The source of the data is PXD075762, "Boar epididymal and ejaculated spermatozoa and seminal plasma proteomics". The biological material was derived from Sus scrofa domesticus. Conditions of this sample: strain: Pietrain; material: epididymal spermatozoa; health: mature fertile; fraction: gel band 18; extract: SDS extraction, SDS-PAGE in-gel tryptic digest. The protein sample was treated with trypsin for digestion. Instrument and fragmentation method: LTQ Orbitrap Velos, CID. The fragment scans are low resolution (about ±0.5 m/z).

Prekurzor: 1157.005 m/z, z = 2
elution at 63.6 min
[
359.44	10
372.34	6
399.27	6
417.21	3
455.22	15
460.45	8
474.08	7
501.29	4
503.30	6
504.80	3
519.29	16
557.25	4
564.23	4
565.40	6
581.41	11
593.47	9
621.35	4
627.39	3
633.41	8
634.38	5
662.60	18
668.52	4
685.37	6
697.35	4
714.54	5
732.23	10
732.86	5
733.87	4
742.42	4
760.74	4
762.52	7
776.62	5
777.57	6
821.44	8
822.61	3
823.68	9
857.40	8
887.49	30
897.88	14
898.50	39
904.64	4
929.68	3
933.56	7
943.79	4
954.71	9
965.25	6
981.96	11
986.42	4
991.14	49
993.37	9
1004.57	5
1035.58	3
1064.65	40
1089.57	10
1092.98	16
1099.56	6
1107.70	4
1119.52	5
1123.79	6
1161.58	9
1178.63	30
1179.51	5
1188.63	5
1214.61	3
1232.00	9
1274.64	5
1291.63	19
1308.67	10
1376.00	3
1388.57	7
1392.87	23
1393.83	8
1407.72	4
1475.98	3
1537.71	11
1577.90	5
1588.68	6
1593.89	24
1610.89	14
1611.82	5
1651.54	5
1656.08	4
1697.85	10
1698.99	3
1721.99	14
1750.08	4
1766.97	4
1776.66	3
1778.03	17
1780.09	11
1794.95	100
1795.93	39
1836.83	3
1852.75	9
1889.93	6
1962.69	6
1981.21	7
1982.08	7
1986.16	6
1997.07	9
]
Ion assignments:
359.44  y3 +LAR
460.45  y4 +T
662.60  y6 +SD
776.62  y7 +N
904.64  y8 +Q
1064.65  y9 +C[+57.0215]
1178.63  y10 +N
1291.63  y11 +L
1392.87  y12 +T
1610.89  y13 +W[+31.9898]
1697.85  y14 +S
1794.95  y15 +P
991.14  y16++ +W
519.29  b5
1537.71  b13
887.49  y8-NH3
1161.58  y10-NH3
1274.64  y11-NH3
1593.89  y13-NH3
501.29  b5-H2O
685.37  b7-H2O
1004.57  b9-H2O
1836.83  b16-NH3
1107.70  a10
1179.51  y10 isotope
1393.83  y12 isotope
1611.82  y13 isotope
1698.99  y14 isotope
1795.93  y15 isotope
First choice: GM[+15.9949]GAWPSW[+31.9898]TLNC[+57.0215]QNSDTLAR, probability 85%; else anything else, probability 15%
Modified residues: oxidation on M2, dioxidation on W8 and carbamidomethylation on C12; Chemical formula: C96H145N29O34S2; Monoisotopic mass: 2311.9950 Da; Share of listed intensity explained: 50%; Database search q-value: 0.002; Protein: Lysozyme like 4 (LYZL4, A0A8D1GZ77); Protein's organism: Sus scrofa; Residues whose order the peaks leave open: G1-A4, S15-D16, L18-R20